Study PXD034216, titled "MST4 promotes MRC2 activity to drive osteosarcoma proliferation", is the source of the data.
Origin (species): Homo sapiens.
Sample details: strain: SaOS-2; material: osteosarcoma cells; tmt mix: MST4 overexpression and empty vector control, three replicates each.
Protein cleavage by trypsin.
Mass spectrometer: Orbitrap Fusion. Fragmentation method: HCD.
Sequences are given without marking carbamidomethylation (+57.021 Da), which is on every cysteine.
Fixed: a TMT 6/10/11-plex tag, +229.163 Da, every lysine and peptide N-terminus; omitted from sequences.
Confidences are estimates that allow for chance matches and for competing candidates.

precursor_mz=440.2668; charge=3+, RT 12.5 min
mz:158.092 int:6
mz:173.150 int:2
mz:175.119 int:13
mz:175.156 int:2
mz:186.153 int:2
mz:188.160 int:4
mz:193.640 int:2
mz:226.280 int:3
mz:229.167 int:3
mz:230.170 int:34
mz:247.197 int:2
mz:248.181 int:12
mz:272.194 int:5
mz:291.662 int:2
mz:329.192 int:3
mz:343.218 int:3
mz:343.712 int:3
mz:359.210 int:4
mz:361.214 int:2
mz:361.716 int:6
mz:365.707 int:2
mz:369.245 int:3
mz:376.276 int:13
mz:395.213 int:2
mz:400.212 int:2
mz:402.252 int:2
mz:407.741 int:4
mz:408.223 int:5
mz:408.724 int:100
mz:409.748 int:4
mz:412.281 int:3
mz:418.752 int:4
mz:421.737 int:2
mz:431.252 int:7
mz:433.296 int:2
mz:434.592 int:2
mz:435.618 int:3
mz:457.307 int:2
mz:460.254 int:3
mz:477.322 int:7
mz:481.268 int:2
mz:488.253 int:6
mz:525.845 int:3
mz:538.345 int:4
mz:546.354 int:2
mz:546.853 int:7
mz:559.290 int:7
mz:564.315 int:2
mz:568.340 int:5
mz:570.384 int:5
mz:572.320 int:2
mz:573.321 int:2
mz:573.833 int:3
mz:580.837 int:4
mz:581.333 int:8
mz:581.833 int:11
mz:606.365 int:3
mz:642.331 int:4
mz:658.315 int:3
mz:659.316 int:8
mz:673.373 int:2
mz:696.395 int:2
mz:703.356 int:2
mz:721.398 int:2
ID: RAQQETK [highly likely]
Formula: C50[13C]8H101N15[15N]2O17
Intensity explained: 19%
Backbone bonds with an ion: 5 of 6
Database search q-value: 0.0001
Species: Homo sapiens
Fragment ions:
193.640 b1^2
230.170 intact tag
376.276 y1
421.737 b5^2
434.592 prec-NH3^3
457.307 b2
477.322 y2
568.340 b3-NH3
606.365 y3
696.395 b4-NH3